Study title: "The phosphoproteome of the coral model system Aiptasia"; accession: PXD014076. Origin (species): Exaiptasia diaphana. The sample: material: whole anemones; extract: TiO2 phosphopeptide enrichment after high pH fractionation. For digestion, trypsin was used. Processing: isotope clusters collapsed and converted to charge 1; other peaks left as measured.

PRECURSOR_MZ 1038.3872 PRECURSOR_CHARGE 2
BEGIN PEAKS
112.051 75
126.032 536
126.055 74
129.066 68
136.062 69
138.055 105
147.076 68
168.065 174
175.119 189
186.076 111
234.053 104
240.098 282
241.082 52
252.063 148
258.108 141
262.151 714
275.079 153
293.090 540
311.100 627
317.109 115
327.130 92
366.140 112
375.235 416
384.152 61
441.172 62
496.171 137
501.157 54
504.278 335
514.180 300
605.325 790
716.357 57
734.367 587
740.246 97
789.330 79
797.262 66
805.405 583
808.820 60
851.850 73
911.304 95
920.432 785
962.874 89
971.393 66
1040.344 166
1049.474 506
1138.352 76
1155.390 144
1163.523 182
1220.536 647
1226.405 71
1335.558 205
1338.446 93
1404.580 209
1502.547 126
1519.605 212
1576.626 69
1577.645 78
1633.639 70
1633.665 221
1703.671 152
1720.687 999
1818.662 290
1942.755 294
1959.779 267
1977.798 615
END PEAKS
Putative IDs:
#1 EQSGGDS(ph)DGNEDAETEISR, almost certain
PTMs: phosphorylation on S7
Chemical formula: C75H119N24O43P
Monoisotopic mass: 2074.7600 Da
Intensity explained: 59%
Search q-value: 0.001
Protein match: E3 ubiquitin-protein ligase Hakai (A0A913XTZ7)
Location: 185-203
Species: Exaiptasia diaphana
Precursor neutral mass: 2074.760 Da
Assigned peaks: 1720.687 is y17-H3PO4, 605.325 is y5, 920.432 is y8, 262.151 is y2, 1220.536 is y11, 734.367 is y6, 805.405 is y7, 1049.474 is y9, 375.235 is y3, 504.278 is y4, 1818.662 is y17, 240.098 is b2-H2O, 1633.665 is y16-H3PO4, 1519.605 is y14-H3PO4, 1404.580 is y13-H3PO4, 1335.558 is y12, 175.119 is y1, 1163.523 is y10, 258.108 is b2, 317.109 is internal-SGGD, 327.130 is b3-H2O, 1576.626 is y15-H3PO4, 441.172 is b5-H2O, 384.152 is b4-H2O, 716.357 is y6-H2O, 241.082 is b2-NH3